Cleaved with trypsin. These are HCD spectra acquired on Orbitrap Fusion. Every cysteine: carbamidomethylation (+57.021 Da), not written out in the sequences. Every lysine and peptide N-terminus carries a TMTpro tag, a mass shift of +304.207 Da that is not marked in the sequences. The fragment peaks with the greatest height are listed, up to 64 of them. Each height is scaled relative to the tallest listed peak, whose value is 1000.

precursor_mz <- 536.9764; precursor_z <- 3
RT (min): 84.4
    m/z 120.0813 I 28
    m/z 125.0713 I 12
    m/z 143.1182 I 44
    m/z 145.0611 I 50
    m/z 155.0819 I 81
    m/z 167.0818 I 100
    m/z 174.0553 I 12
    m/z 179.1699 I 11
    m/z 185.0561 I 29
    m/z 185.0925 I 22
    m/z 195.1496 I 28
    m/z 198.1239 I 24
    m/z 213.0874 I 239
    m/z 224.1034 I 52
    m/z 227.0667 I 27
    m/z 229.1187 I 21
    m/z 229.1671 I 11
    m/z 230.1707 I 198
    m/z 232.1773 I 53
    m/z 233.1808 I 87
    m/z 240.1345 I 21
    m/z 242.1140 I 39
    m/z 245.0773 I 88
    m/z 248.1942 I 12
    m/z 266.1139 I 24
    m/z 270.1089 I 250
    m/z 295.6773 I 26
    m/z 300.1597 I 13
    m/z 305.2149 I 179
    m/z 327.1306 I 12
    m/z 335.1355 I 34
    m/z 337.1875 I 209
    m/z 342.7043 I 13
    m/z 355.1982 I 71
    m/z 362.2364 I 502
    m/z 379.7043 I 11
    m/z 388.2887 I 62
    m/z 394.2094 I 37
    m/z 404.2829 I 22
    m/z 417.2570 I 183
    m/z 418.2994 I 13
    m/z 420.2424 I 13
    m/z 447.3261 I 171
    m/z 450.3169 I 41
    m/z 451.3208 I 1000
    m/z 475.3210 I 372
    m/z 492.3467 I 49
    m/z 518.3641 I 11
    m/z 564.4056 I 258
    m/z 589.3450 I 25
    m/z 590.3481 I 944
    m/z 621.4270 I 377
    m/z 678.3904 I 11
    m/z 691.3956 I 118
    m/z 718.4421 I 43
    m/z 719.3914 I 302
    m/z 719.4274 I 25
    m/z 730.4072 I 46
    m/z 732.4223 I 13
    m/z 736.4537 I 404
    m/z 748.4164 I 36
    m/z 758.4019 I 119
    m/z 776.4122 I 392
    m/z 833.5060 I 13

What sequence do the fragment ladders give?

Converting the precursor at m/z 536.9764 (3+) to neutral mass gives 1607.907 Da.

Start at 19.018 (water plus a proton) and follow the y series from the C-terminus:
y1 451.3208: +432.3030 = K(+304.21)
y2 564.4056: +113.0848 = L/I
y3 621.4270: +57.0214 = G
y4 736.4537: +115.0267 = D
y5 833.5060: +97.0523 = P
How far from the last y ion to MH+? 775.41 = an open gap

Stepping through the b ions from the N-terminus, beginning from a proton (1.007):
b1 362.2364: +361.2291 = G with the terminal +304.21
b2 475.3210: +113.0846 = L/I
b3 590.3481: +115.0271 = D
b4 719.3914: +129.0433 = E
b5 776.4122: +57.0208 = G

Sequence matched: GIDEGPDGLK (theoretical mass 1607.902 Da). The ladders do not distinguish L from I.

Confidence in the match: 99%
Marked peaks:
451.3208 y1
564.4056 y2
621.4270 y3
736.4537 y4
833.5060 y5
417.2570 y5^2+
362.2364 b1
475.3210 b2
590.3481 b3
719.3914 b4
776.4122 b5
718.4421 y4-H2O
719.4274 y4-NH3
758.4019 b5-H2O
447.3261 a2
691.3956 a4
748.4164 a5
155.0819 int. GP
185.0925 int. PD-CO
213.0874 int. PD
227.0667 int. DE-H2O
229.1187 int. ID
245.0773 int. DE
270.1089 int. GPD
327.1306 int. GPDG
305.2149 tag ion